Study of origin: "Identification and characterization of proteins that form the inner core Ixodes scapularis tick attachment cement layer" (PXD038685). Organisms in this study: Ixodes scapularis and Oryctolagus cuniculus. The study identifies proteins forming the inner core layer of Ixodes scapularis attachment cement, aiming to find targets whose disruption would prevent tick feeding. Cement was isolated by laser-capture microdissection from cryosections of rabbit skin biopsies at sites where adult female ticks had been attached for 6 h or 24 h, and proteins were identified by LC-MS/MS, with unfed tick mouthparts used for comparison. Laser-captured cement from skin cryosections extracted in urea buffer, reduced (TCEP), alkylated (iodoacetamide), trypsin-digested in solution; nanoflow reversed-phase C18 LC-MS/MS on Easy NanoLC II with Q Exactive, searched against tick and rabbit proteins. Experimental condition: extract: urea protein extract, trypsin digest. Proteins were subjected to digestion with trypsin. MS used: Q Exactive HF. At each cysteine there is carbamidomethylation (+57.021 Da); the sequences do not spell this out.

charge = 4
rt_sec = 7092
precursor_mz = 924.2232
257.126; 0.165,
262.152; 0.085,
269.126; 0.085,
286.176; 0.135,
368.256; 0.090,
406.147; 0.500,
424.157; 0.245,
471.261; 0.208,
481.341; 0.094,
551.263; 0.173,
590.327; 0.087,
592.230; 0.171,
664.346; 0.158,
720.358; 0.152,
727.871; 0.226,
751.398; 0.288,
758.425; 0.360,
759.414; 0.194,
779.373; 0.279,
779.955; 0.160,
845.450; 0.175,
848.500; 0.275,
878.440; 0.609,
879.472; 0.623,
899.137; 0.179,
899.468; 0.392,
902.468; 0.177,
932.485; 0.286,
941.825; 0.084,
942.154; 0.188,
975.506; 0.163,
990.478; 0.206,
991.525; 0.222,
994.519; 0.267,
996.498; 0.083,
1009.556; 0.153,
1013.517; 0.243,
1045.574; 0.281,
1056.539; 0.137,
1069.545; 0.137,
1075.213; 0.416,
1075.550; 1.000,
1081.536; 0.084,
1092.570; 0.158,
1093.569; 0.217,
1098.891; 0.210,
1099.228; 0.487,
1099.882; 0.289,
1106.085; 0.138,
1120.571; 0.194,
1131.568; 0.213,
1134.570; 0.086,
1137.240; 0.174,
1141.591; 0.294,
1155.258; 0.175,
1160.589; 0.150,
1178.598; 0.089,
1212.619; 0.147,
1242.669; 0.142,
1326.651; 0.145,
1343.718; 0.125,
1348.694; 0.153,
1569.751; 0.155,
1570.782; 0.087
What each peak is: {"int ANA": 257.126, "b3": 286.176, "b5": 471.261, "y12(2+)": 727.871, "y6": 751.398, "y24(3+)": 899.137, "y24(3+) iso1": 899.468, "y25(3+)": 941.825, "y25(3+) iso1": 942.154, "y26(3+)": 975.506, "y8": 994.519, "y27(3+)": 1013.517, "y29(3+)": 1075.213, "y29(3+) iso1": 1075.550, "y30(3+)": 1098.891, "y30(3+) iso1": 1099.228, "b22(2+)": 1120.571, "y9": 1141.591, "y32(3+)": 1160.589, "y10": 1212.619, "y11": 1326.651, "y13": 1569.751}
Assignment: TLANAGQNTQGGSQRPFLGIIDQNAFDKFMQGLR 0.90
Mods: none; Formula: C160H253N49O50S; Calculated mass: 3692.8482 Da; Mass error: +4.2 ppm; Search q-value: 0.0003